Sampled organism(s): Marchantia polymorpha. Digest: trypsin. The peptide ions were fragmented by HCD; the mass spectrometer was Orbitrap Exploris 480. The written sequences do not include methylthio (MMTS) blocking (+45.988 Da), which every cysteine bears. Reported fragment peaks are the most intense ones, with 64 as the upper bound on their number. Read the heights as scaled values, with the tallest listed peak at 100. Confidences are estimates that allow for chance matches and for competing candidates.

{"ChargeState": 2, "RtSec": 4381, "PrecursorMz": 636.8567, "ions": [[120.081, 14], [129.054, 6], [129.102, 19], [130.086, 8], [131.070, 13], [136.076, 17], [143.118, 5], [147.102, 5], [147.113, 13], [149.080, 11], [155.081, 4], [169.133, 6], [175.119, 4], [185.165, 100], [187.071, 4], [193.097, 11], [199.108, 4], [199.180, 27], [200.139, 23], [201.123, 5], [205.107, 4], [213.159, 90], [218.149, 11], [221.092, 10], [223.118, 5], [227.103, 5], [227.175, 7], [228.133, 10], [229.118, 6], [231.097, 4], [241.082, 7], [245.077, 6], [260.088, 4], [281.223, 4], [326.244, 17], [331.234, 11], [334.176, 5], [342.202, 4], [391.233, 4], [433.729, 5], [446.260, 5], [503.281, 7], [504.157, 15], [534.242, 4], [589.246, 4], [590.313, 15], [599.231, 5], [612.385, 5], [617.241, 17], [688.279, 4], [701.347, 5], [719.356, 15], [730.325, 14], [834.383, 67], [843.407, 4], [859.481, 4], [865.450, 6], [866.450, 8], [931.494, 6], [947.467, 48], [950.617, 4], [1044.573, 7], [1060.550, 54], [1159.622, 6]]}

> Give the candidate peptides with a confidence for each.
  IVIIDESGDIAK, 0.99

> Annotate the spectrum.
y1 = 147.113 | y2 = 218.149 | y3 = 331.234 | y4 = 446.260 | y5 = 503.281 | y6 = 590.313 | y7 = 719.356 | y8 = 834.383 | y9 = 947.467 | y10 = 1060.550 | y11 = 1159.622 | b2 = 213.159 | b3 = 326.244 | y1-H2O = 129.102 | y1-NH3 = 130.086 | y2-H2O = 200.139 | y2-NH3 = 201.123 | y7-H2O = 701.347 | a2 = 185.165 | internal-II-CO = 199.180 | internal-II = 227.175 | internal-ID = 229.118 | internal-DE = 245.077 | internal-SGD = 260.088 | internal-IID = 342.202

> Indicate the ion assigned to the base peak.
At m/z 185.165 the ion is a2, which denotes the first 2 residues (IV), charge 1+, minus CO.

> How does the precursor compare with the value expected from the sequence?
From the calculated m/z, 636.8559, an error of +1.2 ppm follows.